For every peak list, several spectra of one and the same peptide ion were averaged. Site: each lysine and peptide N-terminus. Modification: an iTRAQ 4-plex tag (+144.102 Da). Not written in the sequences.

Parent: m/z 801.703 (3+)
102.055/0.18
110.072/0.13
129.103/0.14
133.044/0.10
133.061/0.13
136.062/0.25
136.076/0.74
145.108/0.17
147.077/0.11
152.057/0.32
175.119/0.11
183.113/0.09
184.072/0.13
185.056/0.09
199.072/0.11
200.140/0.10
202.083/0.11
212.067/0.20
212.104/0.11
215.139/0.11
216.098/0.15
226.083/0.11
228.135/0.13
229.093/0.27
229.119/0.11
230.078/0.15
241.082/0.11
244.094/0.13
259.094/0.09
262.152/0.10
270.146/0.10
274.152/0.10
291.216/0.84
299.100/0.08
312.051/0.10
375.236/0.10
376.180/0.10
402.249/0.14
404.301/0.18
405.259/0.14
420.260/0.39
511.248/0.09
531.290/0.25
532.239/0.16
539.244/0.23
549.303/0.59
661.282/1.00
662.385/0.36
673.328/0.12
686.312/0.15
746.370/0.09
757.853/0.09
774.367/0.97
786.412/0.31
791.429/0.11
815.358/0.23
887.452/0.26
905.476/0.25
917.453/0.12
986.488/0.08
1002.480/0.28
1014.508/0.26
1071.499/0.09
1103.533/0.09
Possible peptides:
1. EEEEIIDSLS(+79.97)ENEIEEK 0.65
2. EEEEIIDS(+79.97)LSENEIEEK 0.30
Positional isomers that this scan does not fully resolve.
Labelled peaks (top candidate):
imm E	102.055
whole tag	145.108
int EN-CO	216.098
int EN-H2O	226.083
int ID	229.119
int EE-H2O	241.082
int EN	244.094
int EE	259.094
b1+	274.152
y1+	291.216
y2-H2O+	402.249
y2+	420.260
y3-H2O+	531.290
b3+	532.239
y3+	549.303
b4+	661.282
y4+	662.385
a5+	746.370
b5+	774.367
y5+	791.429
b6+	887.452
y6+	905.476
b7+	1002.480
b8-H2O+	1071.499
y8-H3PO4+	1103.533

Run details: The origin of the sample is Plasmodium falciparum. MS2 fragmentation method: HCD.